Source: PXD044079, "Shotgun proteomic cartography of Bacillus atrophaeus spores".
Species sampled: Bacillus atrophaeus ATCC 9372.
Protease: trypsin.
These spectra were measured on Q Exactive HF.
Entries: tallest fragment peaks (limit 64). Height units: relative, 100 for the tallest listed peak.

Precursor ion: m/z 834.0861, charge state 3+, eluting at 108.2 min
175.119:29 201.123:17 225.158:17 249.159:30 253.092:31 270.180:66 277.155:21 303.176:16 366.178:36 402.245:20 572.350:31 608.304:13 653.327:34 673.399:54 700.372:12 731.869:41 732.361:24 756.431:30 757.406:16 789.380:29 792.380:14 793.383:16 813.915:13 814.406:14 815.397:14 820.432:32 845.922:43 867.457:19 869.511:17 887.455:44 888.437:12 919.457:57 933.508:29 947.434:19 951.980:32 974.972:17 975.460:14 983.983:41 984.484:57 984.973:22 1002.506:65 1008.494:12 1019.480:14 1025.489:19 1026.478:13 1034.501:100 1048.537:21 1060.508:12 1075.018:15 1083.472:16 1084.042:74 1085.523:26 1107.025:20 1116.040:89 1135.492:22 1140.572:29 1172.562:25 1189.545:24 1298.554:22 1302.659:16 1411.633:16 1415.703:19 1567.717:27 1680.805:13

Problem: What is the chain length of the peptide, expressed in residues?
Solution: 21 residues.

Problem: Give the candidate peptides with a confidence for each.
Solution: GVIYTEFIDREEDIM[Oxidation]TGIVQR (99%)

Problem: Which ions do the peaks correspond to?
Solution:
y1 +R 175.12
y2 +Q 303.18
y3 +V 402.25
y5 +GI 572.35
y6 +T 673.40
y7 +M[Oxidation] 820.43
y8 +I 933.51
y9 +D 1048.54
y12++ +REE 731.87
y13++ +D 789.38
y14++ +I 845.92
y15++ +F 919.46
y16++ +E 983.98
y17++ +T 1034.50
y18++ +Y 1116.04
y19++ +I 1172.56
b3 +GVI 270.18
b13 1567.72
b14 +I 1680.81
y7-CH4SO 756.43
y15-CH4SO++ 887.46
y16-CH4SO++ 951.98
y16-H2O++ 974.97
y16-NH3++ 975.46
y17-CH4SO++ 1002.51
y17-H2O++ 1025.49
y18-H2O++ 1107.03
y19-CH4SO++ 1140.57
b11-H2O++ 653.33
internal IY-CO 249.16
internal IY 277.16
y16++ M+1 984.48

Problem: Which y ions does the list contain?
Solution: y1, y2, y3, y5, y6, y7, y8, y9, y12, y13, y14, y15, y16, y17, y18 and y19.

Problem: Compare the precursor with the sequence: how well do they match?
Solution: Using the theoretical m/z of 834.0845, one obtains an error of +2.0 ppm.

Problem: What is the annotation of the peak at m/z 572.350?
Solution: m/z 572.350 is due to y5, that is, the last 5 residues (GIVQR), charge 1+.

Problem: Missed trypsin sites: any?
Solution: The enzyme failed to cut after R10, giving a count of 1.